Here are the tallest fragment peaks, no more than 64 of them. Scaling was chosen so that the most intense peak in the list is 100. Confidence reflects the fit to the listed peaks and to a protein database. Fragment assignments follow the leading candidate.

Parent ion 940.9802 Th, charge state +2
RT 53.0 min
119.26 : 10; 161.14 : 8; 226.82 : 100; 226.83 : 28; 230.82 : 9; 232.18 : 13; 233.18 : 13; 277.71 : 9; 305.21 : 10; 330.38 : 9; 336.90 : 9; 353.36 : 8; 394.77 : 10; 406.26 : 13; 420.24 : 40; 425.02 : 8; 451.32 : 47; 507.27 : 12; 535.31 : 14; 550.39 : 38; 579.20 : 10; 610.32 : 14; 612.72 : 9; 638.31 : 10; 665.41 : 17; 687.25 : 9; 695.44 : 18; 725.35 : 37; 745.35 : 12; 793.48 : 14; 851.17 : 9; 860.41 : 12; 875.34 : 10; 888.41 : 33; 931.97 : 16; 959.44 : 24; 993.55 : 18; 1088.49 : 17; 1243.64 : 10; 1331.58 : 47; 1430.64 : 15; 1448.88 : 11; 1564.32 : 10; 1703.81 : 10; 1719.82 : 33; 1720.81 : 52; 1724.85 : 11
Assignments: 451.32 = y1 +K(+304.21), 550.39 = y2 +V, 665.41 = y3 +D, 793.48 = y4 +Q, 993.55 = y6 +AE, 1243.64 = y8 +SY, 420.24 = b1 +(+304.21)-D, 507.27 = b2 +S, 638.31 = b3 +M, 725.35 = b4 +S, 888.41 = b5 +Y, 959.44 = b6 +A, 1088.49 = b7 +E, 1331.58 = b9 +QD, 1430.64 = b10 +V, 610.32 = a3, 860.41 = a5, 931.97 = parent-H2O^2, 305.21 = intact tag
Candidates, best first:
1) (+304.21)-DSMSYAEQDVK(+304.21) [secure, 99%]
Modifications: a TMTpro tag on the N-terminus and a TMTpro tag on K11
Formula: C68[13C]14H131N15[15N]4O28S
Monoisotopic mass: 1879.9483 Da
Bonds covered: 10 of 10
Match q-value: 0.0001
Neutral mass: 1879.946 Da
Stretches of unproven order: none

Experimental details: The peptides result from digestion with trypsin. Instrument | Orbitrap Fusion Lumos.